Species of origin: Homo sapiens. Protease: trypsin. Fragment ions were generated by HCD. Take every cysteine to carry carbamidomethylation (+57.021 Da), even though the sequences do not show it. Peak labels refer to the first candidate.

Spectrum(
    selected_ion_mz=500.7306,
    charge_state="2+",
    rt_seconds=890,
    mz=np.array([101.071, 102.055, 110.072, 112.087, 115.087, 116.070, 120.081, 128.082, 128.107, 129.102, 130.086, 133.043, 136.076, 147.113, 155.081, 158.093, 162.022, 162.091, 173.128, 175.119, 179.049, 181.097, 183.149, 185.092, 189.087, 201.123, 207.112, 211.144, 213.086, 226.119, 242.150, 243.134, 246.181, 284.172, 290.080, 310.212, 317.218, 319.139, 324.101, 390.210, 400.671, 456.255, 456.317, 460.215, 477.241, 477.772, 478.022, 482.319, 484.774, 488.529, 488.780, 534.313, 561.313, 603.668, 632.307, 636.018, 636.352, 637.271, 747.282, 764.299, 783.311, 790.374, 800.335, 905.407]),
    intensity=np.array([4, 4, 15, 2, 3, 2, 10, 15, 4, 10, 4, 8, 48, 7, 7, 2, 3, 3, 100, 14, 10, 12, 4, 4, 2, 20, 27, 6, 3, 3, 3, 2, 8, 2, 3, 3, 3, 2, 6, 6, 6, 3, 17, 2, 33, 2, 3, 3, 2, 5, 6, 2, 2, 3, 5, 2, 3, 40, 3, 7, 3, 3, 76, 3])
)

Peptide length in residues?
8 residues long.

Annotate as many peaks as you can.
y1 = 175.119, y3 = 390.210, y4 = 477.241, y5 = 637.271, y5^2 = 319.139, y6 = 800.335, y6^2 = 400.671, b2 = 201.123, y1-NH3 = 158.093, y4-NH3 = 460.215, y6-NH3 = 783.311, a2 = 173.128, int YC = 324.101, immonium Q = 101.071, immonium R-NH3 = 112.087, immonium C(cam) = 133.043, immonium Y = 136.076

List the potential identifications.
SIYCSSQR (firm)

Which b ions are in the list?
b2.

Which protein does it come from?
Protein PRRC2B (PRRC2B, Q5JSZ5), residues 1098 to 1105.

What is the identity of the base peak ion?
m/z 173.128, ion a2, the first 2 residues (SI), charge 1+, minus CO.